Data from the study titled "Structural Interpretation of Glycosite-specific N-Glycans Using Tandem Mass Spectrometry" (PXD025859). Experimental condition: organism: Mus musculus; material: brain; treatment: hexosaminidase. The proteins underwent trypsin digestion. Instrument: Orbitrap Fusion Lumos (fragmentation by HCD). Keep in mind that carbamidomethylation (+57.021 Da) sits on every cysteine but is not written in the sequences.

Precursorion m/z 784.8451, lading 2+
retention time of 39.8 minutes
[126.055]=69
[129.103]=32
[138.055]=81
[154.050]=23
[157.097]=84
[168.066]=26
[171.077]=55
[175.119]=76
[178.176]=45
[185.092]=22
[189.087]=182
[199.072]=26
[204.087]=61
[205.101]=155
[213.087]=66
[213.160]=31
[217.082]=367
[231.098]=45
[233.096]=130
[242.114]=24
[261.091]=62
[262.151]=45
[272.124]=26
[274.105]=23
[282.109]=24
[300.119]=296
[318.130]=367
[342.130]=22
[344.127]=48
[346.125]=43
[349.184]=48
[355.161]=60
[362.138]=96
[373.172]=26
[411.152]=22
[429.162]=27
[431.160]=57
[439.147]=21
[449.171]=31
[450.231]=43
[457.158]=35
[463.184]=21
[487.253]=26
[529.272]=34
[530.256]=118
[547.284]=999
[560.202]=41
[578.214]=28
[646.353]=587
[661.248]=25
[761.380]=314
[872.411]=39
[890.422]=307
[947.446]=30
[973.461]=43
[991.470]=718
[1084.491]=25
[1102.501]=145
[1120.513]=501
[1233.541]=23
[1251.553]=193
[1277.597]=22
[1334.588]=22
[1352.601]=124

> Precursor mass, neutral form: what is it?
Using (m/z − 1.00728) × 2, the mass is 1567.676 Da.

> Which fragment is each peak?
y1 175.119
a2 189.087
b2-H2O 199.072
int(TM-CO) 205.101
int(ET-H2O) 213.087
b2 217.082
int(ET) 231.098
int(TM) 233.096
int(ME) 261.091
y2 262.151
b3-H2O 300.119
b3 318.130
int(ETM-H2O) 344.127
int(TED) 346.125
y3 349.184
int(ETM) 362.138
int(PTSS) 373.172
b4-H2O 431.160
b4 449.171
y4 450.231
int(TMET) 463.184
y5-H2O 529.272
y5-NH3 530.256
y5 547.284
b5-H2O 560.202
b5 578.214
y6 646.353
b6-H2O 661.248
y7 761.380
y8-H2O 872.411
y8 890.422
y9-H2O 973.461
y9 991.470
y10-H2O 1102.501
y10 1120.513
y11-H2O 1233.541
y11 1251.553
y12-H2O 1334.588
y12 1352.601

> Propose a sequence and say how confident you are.
SETMETEDVPTSSR
Match confidence: 0.99
Alternative assignments: n/a